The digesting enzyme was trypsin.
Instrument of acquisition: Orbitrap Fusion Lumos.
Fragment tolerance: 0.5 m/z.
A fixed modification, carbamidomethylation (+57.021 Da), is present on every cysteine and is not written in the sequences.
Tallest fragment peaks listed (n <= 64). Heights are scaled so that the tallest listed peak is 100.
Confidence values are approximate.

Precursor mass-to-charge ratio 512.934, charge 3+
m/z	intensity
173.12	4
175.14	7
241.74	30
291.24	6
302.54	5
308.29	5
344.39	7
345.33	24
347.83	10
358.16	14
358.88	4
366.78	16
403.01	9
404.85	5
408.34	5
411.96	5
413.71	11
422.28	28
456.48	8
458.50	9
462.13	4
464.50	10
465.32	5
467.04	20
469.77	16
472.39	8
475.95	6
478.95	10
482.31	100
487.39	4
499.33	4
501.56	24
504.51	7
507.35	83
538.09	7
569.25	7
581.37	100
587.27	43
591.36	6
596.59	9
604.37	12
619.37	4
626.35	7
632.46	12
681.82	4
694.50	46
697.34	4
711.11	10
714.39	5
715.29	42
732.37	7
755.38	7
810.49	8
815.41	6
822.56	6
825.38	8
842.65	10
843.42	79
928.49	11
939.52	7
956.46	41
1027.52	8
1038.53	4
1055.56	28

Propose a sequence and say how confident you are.
ERADDQQLVHAVR (confidence 0.99)

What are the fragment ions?
y5 = 581.37; y4 = 482.31; parent-H2O+++ = 507.35; b7 = 843.42; y6 = 694.50; b5 = 587.27; b6 = 715.29; b8 = 956.46; y4++ = 241.74; b7++ = 422.28; b9 = 1055.56; y3 = 345.33; b8-H2O++ = 469.77; b6++ = 358.16; b11++ = 632.46; b8++ = 478.95; y6++ = 347.83; b7-H2O = 825.38; b4 = 472.39; y1 = 175.14; y11++ = 626.35; b5-H2O = 569.25; y7 = 822.56; y5++ = 291.24; y8++ = 475.95; b6-H2O = 697.34; b12++ = 681.82; y3++ = 173.12; b9-NH3 = 1038.53

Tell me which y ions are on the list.
y1, y3, y4, y5, y6, y7, y8 and y11.

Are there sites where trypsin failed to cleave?
1, namely after R2.